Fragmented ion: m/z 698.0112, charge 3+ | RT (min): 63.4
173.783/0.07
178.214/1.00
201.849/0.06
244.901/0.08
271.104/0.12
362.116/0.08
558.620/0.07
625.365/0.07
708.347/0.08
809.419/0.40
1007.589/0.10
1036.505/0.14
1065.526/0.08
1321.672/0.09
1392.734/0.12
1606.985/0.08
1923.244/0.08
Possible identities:
#1 SNC[Carbamidomethyl]IPQATALSK[GG]LC[Carbamidomethyl]AESK [0.70]
#2 SNC[Carbamidomethyl]IPQATALSKLC[Carbamidomethyl]AESK[GG] [0.20]
Positional isomers that this scan does not fully resolve.
Protein: Zinc finger protein Rlf (RLF, Q13129); Protein positions: 225-242; Organism: Homo sapiens; Measured neutral mass: 2091.012 Da
Fragment annotation for the leading candidate:
173.783/0.07 [?]
178.214/1.00 [?]
201.849/0.06 [?]
244.901/0.08 [?]
271.104/0.12 [?]
362.116/0.08 [b3]
558.620/0.07 [?]
625.365/0.07 [?]
708.347/0.08 [?]
809.419/0.40 [y14^2]
1007.589/0.10 [?]
1036.505/0.14 [y8]
1065.526/0.08 [?]
1321.672/0.09 [y11]
1392.734/0.12 [y12]
1606.985/0.08 [?]
1923.244/0.08 [?]

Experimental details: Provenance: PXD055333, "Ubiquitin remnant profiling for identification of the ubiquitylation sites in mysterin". The sample originates from Homo sapiens. Sample details: strain: HEK293T; material: cells; genotype: mysterin wild type overexpression; extract: K-ε-GG ubiquitin remnant peptide enrichment. The proteins underwent trypsin digestion. The peptide ions were fragmented by HCD; the mass spectrometer was Orbitrap Fusion Lumos.